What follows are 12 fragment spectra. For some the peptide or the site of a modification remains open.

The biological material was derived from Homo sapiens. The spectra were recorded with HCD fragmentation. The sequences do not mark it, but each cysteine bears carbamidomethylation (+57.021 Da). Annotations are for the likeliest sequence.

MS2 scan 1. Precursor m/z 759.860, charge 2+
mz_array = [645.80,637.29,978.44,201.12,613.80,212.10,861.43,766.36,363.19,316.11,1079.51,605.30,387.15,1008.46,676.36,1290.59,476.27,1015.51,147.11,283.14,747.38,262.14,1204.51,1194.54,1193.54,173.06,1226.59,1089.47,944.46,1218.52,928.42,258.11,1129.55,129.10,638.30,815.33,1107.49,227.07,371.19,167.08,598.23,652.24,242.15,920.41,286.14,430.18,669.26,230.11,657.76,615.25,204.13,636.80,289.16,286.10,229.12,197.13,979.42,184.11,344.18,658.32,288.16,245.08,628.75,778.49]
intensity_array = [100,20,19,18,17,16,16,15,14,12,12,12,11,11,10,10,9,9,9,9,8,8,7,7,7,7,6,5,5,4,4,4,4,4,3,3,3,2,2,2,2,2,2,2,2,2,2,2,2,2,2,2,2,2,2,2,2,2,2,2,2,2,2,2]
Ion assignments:
  147.11 y1
  262.14 y2
  363.19 y3
  476.27 y4
  676.36 y6
  747.38 y7
  861.43 y8
  1008.46 y9
  1079.51 y10
  1193.54 y11
  1290.59 y12
  645.80 y12^2+
  229.12 b2
  129.10 y1-H2O
  944.46 y9-CH4SO
  1129.55 y11-CH4SO
  613.80 y12-CH4SO^2+
  636.80 y12-H2O^2+
  637.29 y12-NH3^2+
  201.12 a2
  184.11 int PN-CO
  212.10 int PN
  283.14 int PNA
  344.18 int EIT
  430.18 int PNAM[+15.9949]
  615.25 int PNAM[+15.9949]NA
  1194.54 y11 M+1
ID: DLPNAM[+15.9949]NAAEITDK (confidence 99%)
Modified residues: oxidation on M6 | Theoretical neutral mass: 1517.7032 Da | Observed mass: 1517.705 Da

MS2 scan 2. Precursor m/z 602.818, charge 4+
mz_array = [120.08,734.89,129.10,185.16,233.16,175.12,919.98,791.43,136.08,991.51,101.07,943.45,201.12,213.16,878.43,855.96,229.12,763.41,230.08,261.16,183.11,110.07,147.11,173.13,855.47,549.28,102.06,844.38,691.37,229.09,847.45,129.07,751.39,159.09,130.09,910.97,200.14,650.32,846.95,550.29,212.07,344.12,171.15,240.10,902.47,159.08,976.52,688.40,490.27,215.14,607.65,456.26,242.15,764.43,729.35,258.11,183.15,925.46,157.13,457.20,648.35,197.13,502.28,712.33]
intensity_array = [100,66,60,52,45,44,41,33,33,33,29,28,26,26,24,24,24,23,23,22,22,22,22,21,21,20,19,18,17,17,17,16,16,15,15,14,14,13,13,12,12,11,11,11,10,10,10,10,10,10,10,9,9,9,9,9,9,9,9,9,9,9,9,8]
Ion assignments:
  175.12 y1
  502.28 y8^2+
  691.37 y11^2+
  734.89 y12^2+
  490.27 y12^3+
  791.43 y13^2+
  855.47 y14^2+
  919.98 y15^2+
  976.52 y16^2+
  229.12 b2
  457.20 b4
  846.95 y14-NH3^2+
  910.97 y15-H2O^2+
  201.12 a2
  344.12 int DNN
  101.07 immonium Q
  102.06 immonium E
  136.08 immonium Y
  847.45 y14-NH3^2+ M+1
  855.96 y14^2+ M+1
ID: IDNNIEQISSYKSEITELRR (confidence 90%)
Modified residues: none | Theoretical neutral mass: 2407.2343 Da | Protein's organism: Homo sapiens | Observed mass: 2407.243 Da

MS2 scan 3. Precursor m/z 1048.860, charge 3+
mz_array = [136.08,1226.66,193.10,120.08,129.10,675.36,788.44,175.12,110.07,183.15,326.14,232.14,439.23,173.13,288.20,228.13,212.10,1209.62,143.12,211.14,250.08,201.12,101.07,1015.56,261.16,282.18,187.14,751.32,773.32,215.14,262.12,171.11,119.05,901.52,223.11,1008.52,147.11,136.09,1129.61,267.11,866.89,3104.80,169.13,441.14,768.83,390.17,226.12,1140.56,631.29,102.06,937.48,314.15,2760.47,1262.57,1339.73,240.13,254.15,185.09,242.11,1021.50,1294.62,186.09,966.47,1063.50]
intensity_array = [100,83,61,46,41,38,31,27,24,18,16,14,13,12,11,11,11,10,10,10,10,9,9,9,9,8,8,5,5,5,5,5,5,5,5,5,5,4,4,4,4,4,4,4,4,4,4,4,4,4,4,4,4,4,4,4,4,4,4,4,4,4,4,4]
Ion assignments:
  175.12 y1
  232.14 y2
  675.36 y6
  788.44 y7
  901.52 y8
  1015.56 y9
  1129.61 y10
  1226.66 y11
  1339.73 y12
  143.12 int IG-CO
  171.11 int IG
  173.13 int SL-CO
  183.15 int IP-CO
  187.14 int LT-CO
  201.12 int SL
  211.14 int IP
  212.10 int PN
  215.14 int LT
  228.13 int NL
  267.11 int HE
  326.14 int PNN
  439.23 int IPNN
  101.07 immonium Q
  102.06 immonium E
  110.07 immonium H
  136.08 immonium Y
ID: YWASLDASTQTTHELTIPNNLIGCIIGR (confidence 90%)
Modified residues: only the fixed ones | Theoretical neutral mass: 3143.5710 Da | Protein's organism: Homo sapiens | Observed mass: 3143.558 Da

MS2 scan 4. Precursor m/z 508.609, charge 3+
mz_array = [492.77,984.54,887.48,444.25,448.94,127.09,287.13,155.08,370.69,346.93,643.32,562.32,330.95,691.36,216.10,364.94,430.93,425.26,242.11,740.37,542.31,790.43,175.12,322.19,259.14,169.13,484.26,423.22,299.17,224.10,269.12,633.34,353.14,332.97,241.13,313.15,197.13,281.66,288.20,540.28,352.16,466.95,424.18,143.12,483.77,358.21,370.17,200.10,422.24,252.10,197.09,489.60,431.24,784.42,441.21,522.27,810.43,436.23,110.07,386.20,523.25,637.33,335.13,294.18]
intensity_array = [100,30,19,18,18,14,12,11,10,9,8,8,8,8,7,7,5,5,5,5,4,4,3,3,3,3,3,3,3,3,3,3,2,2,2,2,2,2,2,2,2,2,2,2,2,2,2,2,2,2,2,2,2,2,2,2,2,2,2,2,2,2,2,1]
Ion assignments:
  175.12 y1
  288.20 y2
  425.26 y3
  562.32 y4
  281.66 y4^2+
  691.36 y5
  790.43 y6
  887.48 y7
  444.25 y7^2+
  984.54 y8
  492.77 y8^2+
  542.31 y9^2+
  489.60 y13^3+
  155.08 b2
  242.11 b3
  370.17 b4
  441.21 b5
  540.28 b6
  637.33 b7
  483.77 y8-H2O^2+
  484.26 y8-NH3^2+
  633.34 y11-NH3^2+
  224.10 b3-H2O
  352.16 b4-H2O
  353.14 b4-NH3
  424.18 b5-NH3
  522.27 b6-H2O
  523.25 b6-NH3
  127.09 a2
  169.13 int VP-CO
  197.13 int VP
  200.10 int QA
  216.10 int SQ
  269.12 int SQA-H2O
  287.13 int SQA
  294.18 int VPP
  299.17 int QAV
  313.15 int PSQ
  386.20 int SQAV
  423.22 int PPVE
  110.07 immonium H
ID: GPSQAVPPVEHHLR (confidence 99%)
Modified residues: none | Theoretical neutral mass: 1522.8005 Da | Protein's organism: Homo sapiens | Observed mass: 1522.805 Da

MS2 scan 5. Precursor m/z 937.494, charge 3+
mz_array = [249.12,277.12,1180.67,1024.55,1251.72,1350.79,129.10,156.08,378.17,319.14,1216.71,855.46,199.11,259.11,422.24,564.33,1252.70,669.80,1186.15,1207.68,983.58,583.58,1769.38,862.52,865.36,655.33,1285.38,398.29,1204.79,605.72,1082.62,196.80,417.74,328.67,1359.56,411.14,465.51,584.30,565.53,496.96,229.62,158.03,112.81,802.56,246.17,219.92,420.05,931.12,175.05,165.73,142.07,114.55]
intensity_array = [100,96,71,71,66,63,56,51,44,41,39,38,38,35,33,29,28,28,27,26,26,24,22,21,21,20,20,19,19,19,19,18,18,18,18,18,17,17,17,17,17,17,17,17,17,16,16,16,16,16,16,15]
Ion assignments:
  156.08 y1
  319.14 y2
  584.30 y4
  655.33 y5
  1024.55 y9
  277.12 b2
  378.17 b3
  259.11 b2-H2O
  249.12 a2
  422.24 int PPVQ
ID: EFTPPVQAAYQKVVAGVANALAHKYH via the M+1 peak (confidence 55%) / EFTPPVQAAYQ[+0.9840]KVVAGVANALAHKYH (confidence 15%) / EFTPPVQ[+0.9840]AAYQKVVAGVANALAHKYH (confidence 15%)
Protein's organism: Homo sapiens | Observed mass: 2809.460 Da (M+1 peak)

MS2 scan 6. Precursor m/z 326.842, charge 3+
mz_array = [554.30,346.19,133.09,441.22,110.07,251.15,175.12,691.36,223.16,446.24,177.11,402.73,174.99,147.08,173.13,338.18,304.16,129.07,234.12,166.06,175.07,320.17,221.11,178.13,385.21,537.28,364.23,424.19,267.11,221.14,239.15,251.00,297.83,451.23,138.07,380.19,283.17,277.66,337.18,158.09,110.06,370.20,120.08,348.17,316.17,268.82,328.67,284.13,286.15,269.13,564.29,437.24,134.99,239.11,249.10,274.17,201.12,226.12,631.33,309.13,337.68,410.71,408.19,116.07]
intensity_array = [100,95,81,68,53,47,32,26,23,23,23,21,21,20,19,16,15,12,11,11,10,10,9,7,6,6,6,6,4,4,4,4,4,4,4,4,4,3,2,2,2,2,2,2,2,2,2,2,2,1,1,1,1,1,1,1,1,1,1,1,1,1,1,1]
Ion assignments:
  175.12 y1
  304.16 y2
  441.22 y3
  221.11 y3^2+
  554.30 y4
  277.66 y4^2+
  691.36 y5
  346.19 y5^2+
  402.73 y6^2+
  268.82 y6^3+
  446.24 y7^2+
  297.83 y7^3+
  175.07 b2
  338.18 b6^2+
  158.09 y1-NH3
  286.15 y2-H2O
  424.19 y3-NH3
  537.28 y4-NH3
  337.18 y5-H2O^2+
  337.68 y5-NH3^2+
  437.24 y7-H2O^2+
  147.08 a2
  173.13 int SL-CO
  201.12 int SL
  223.16 int LH-CO
  239.11 int HE-CO
  249.10 int HE-H2O
  251.15 int LH
  267.11 int HE
  364.23 int LHL
  380.19 int LHE
  110.07 immonium H
ID: SSLHLHER (confidence 98%)
Modified residues: none | Theoretical neutral mass: 977.5043 Da | Observed mass: 977.504 Da

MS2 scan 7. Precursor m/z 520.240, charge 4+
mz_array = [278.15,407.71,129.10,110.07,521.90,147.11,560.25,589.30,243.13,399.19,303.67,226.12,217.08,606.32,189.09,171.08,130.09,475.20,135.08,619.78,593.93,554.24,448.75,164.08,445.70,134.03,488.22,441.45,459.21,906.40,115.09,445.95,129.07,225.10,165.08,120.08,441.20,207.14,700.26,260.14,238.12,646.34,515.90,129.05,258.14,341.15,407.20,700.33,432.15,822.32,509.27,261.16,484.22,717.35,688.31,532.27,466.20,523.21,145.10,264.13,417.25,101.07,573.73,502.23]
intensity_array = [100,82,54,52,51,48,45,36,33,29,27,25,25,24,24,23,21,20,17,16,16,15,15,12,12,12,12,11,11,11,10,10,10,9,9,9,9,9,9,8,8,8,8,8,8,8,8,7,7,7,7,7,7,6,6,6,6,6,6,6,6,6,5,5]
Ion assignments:
  147.11 y1
  261.16 y2
  509.27 y4
  606.32 y5
  303.67 y5^2+
  619.78 y10^2+
  688.31 y11^2+
  459.21 y11^3+
  488.22 y12^3+
  521.90 y13^3+
  560.25 y14^3+
  593.93 y15^3+
  445.70 y15^4+
  171.08 b1
  129.10 y1-H2O
  130.09 y1-NH3
  589.30 y5-NH3
  101.07 immonium Q
  110.07 immonium H
  120.08 immonium F
  445.95 y15^4+ M+1
ID: [+42.0106]-QKTDTSHHDQDHPTFNK (confidence 99%)
Modified residues: acetylation on the N-terminus | Theoretical neutral mass: 2076.9249 Da | Protein's organism: Homo sapiens | Observed mass: 2076.931 Da

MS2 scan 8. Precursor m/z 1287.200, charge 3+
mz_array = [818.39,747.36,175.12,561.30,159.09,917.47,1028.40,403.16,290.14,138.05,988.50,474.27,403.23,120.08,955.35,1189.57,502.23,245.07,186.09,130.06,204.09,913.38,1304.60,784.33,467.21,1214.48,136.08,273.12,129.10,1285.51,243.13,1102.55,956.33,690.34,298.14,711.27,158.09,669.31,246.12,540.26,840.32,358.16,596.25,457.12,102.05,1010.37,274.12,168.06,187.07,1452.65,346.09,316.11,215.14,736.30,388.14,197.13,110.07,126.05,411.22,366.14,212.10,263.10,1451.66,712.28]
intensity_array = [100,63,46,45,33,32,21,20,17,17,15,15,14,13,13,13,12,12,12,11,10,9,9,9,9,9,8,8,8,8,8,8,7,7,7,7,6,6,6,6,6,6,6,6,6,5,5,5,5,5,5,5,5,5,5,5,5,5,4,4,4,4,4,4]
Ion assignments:
  175.12 y1
  290.14 y2
  403.23 y3
  474.27 y4
  561.30 y5
  690.34 y6
  747.36 y7
  818.39 y8
  917.47 y9
  988.50 y10
  1102.55 y11
  1189.57 y12
  1304.60 y13
  1451.66 y14
  158.09 y1-NH3
  273.12 y2-NH3
  186.09 int AN
  187.07 int AD
  215.14 int LE-CO
  243.13 int LE
  245.07 int ED
  263.10 int DF
  316.11 int ADE
  346.09 int DDD
  358.16 int DLE
  388.14 int DSNA
  102.05 immonium E
  120.08 immonium F
  159.09 immonium W
  1452.65 y14 M+1
ID: [+43.0058]-M[+15.9949]VDLEEDEDWANADELEDDDFDSNAVAGESALDR (confidence 80%) / [+43.0058]-MVDLEEDEDW[+15.9949]ANADELEDDDFDSNAVAGESALDR (confidence 10%)
The site of the modification is ambiguous.
Protein's organism: Homo sapiens | Observed mass: 3858.578 Da

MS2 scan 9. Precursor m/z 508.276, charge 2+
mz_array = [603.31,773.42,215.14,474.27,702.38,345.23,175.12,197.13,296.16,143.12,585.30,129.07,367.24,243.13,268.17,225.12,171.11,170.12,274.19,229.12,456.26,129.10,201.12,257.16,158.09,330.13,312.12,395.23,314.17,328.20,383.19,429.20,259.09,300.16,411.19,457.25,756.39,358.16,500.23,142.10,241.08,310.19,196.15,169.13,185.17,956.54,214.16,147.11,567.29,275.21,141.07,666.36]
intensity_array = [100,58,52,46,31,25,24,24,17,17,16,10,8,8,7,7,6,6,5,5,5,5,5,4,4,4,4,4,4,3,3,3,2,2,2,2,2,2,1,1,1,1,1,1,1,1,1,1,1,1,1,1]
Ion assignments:
  175.12 y1
  274.19 y2
  345.23 y3
  474.27 y4
  603.31 y5
  702.38 y6
  773.42 y7
  243.13 b2
  314.17 b3
  158.09 y1-NH3
  257.16 y2-NH3
  328.20 y3-NH3
  456.26 y4-H2O
  457.25 y4-NH3
  585.30 y5-H2O
  756.39 y7-NH3
  225.12 b2-H2O
  296.16 b3-H2O
  395.23 b4-H2O
  215.14 a2
  143.12 int AV-CO
  171.11 int AV
  201.12 int VE-CO
  229.12 int VE
  241.08 int EE-H2O
  259.09 int EE
  300.16 int AVE
  312.12 int EEA-H2O
  330.13 int EEA
  358.16 int VEE
  429.20 int AVEE
ID: EIAVEEAVR (confidence 99%)
Modified residues: none | Theoretical neutral mass: 1014.5346 Da | Protein's organism: Homo sapiens | Observed mass: 1014.537 Da

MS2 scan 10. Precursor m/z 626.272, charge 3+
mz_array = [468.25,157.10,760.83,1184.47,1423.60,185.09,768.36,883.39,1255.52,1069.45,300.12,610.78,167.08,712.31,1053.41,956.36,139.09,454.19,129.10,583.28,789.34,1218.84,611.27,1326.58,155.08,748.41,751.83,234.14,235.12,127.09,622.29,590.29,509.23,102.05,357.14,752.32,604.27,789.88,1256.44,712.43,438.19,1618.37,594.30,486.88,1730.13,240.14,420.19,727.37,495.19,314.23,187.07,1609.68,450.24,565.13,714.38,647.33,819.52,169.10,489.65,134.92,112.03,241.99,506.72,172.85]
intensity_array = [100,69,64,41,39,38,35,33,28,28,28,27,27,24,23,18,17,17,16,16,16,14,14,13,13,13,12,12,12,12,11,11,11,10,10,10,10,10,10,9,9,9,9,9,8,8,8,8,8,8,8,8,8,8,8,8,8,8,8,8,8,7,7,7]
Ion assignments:
  234.14 y2
  468.25 y4
  583.28 y5
  768.36 y7
  883.39 y8
  506.72 y9^2+
  1069.45 y10
  1184.47 y11
  1255.52 y12
  1423.60 y14
  712.31 y14^2+
  760.83 y15^2+
  789.34 y16^2+
  185.09 b2
  300.12 b3
  357.14 b4
  454.19 b5
  622.29 b7
  129.10 y1-H2O
  450.24 y4-H2O
  751.83 y15-H2O^2+
  752.32 y15-NH3^2+
  167.08 b2-H2O
  604.27 b7-H2O
  157.10 a2
  127.09 int GP-CO
  155.08 int GP
  169.10 int PA
  187.07 int AD
  235.12 int PH
  102.05 immonium E
ID: [+42.0106]-AADGPPAADGEDGQDPHSK (confidence 99%)
Modified residues: acetylation on the N-terminus | Theoretical neutral mass: 1875.7871 Da | Protein's organism: Homo sapiens | Observed mass: 1875.794 Da

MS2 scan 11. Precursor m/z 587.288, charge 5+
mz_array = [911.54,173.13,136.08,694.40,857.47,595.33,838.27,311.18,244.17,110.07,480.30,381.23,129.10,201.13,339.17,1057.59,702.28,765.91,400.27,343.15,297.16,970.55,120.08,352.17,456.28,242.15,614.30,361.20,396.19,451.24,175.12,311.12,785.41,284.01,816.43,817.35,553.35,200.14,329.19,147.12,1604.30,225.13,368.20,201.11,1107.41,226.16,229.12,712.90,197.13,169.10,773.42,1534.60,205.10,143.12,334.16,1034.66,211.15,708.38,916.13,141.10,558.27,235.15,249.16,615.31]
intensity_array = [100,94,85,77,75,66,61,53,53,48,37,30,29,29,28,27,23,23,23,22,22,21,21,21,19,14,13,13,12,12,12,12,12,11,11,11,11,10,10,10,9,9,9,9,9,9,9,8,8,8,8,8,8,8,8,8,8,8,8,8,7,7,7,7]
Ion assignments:
  147.12 y1
  244.17 y2
  381.23 y3
  480.30 y4
  595.33 y5
  694.40 y6
  857.47 y7
  970.55 y8
  1057.59 y9
  129.10 y1-H2O
  226.16 y2-H2O
  297.16 int PAQ
  352.17 int DVH
  451.24 int VDVH
  110.07 immonium H
  136.08 immonium Y
ID: PGPGESSHSICPAQVELQSLYVDVHPK via the M+1 peak (confidence 35%) / PGPGESSHSICPAQ[+0.9840]VELQSLYVDVHPK (confidence 30%) / PGPGESSHSICPAQVELQ[+0.9840]SLYVDVHPK (confidence 25%)
Protein's organism: Homo sapiens | Observed mass: 2931.404 Da (M+1 peak)

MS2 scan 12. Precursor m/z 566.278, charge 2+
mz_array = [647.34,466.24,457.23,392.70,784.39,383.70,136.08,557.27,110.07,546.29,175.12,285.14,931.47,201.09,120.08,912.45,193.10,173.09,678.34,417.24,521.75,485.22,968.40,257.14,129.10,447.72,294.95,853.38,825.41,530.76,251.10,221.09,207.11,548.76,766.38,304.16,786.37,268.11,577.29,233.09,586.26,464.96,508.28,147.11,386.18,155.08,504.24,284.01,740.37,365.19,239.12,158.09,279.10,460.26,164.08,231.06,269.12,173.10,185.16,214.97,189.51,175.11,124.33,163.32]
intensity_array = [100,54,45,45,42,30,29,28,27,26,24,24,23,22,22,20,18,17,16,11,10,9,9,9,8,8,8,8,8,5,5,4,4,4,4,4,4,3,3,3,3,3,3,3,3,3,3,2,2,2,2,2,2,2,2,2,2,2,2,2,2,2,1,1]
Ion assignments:
  175.12 y1
  304.16 y2
  417.24 y3
  546.29 y4
  647.34 y5
  784.39 y6
  392.70 y6^2+
  931.47 y7
  466.24 y7^2+
  530.76 y8^2+
  201.09 b2
  485.22 b4
  586.26 b5
  158.09 y1-NH3
  766.38 y6-H2O
  383.70 y6-H2O^2+
  457.23 y7-H2O^2+
  521.75 y8-H2O^2+
  173.09 a2
  557.27 parent-H2O^2+
  239.12 int HT
  257.14 int FH-CO
  285.14 int FH
  386.18 int FHT
  110.07 immonium H
  120.08 immonium F
ID: AEFHTELER (confidence 99%)
Modified residues: none | Theoretical neutral mass: 1130.5356 Da | Protein's organism: Homo sapiens | Observed mass: 1130.541 Da